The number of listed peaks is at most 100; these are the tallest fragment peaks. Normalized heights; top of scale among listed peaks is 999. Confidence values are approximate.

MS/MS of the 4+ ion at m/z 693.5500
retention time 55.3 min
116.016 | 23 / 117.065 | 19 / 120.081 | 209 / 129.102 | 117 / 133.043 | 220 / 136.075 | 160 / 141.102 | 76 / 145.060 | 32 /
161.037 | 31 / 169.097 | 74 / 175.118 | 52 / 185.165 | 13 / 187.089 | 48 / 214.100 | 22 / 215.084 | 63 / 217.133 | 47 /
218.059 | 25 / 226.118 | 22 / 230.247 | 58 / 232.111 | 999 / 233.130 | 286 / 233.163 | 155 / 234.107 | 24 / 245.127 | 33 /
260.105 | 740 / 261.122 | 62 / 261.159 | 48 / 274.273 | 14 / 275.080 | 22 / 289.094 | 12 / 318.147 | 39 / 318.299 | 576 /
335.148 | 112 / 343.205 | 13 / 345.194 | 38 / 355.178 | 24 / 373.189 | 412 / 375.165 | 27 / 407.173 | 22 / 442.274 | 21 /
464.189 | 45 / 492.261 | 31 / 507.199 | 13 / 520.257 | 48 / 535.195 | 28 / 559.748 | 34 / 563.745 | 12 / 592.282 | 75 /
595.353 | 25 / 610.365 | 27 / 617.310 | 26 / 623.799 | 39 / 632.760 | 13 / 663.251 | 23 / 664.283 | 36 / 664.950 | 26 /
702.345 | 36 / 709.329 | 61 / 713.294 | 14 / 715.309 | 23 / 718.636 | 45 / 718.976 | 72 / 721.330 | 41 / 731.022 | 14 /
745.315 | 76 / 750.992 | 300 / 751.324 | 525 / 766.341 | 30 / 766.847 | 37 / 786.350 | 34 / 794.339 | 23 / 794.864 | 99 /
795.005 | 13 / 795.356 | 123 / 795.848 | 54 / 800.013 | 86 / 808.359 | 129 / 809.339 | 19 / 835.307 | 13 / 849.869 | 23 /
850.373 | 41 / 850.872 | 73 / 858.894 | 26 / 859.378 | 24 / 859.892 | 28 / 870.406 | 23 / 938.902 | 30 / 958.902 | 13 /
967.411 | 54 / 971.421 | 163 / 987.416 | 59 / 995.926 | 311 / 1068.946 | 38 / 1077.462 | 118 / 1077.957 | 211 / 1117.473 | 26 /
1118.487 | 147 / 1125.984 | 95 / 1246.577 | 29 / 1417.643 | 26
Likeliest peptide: C[Carbamidomethyl]VLFPYGGC[Carbamidomethyl]QGNGNKFYSEKEC[Carbamidomethyl]R via the M+1 peak (90%)
Mods: carbamidomethylation on C1, carbamidomethylation on C9 and carbamidomethylation on C22; Molecular formula: C119H176N34O37S3; Calculated monoisotopic mass: 2769.2098 Da; Intensity explained: 78%; Backbone bonds with an ion: 20 of 22; Residues the ladder does not order: C1-V2, G13-N14
Annotated peaks: 120.081 = imm(F), 133.043 = a1, 136.075 = imm(Y), 175.118 = y1, 217.133 = internal FP-CO, 218.059 = internal GC[Carbamidomethyl], 232.111 = a2, 233.130 = internal PY-CO, 233.163 = internal LF-CO, 245.127 = internal FP, 260.105 = b2, 261.122 = internal PY, 261.159 = internal LF, 275.080 = internal GGC[Carbamidomethyl], 289.094 = internal C[Carbamidomethyl]Q, 335.148 = y2, 345.194 = a3, 355.178 = b3-H2O, 373.189 = b3, 375.165 = internal PYGG, 464.189 = y3, 492.261 = a4, 520.257 = b4, 535.195 = internal PYGGC[Carbamidomethyl], 559.748 = y8 2+, 592.282 = y4, 617.310 = b5, 623.799 = y9 2+, 663.251 = internal PYGGC[Carbamidomethyl]Q, 664.283 = y17 3+, 709.329 = y11 2+, 718.636 = y18 3+, 718.976 = y18 3+ M+1, 721.330 = y5, 750.992 = y19 3+, 751.324 = y19 3+ M+1, 766.341 = y12 2+, 766.847 = y12 2+ M+1, 786.350 = y13-NH3 2+, 794.864 = y13 2+, 800.013 = y20 3+, 808.359 = y6, 850.373 = y14-NH3 2+, 850.872 = y14-NH3 2+ M+1, 858.894 = y14 2+, 938.902 = y15 2+, 958.902 = y16-NH3 2+, 967.411 = y16 2+, 971.421 = y7, 987.416 = y17-NH3 2+, 995.926 = y17 2+, 1068.946 = y18-NH3 2+, 1077.462 = y18 2+, 1077.957 = y18 2+ M+1, 1117.473 = y19-NH3 2+, 1118.487 = y8, 1125.984 = y19 2+, 1246.577 = y9, 1417.643 = y11

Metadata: Sample: Homo sapiens. Frag. method: HCD.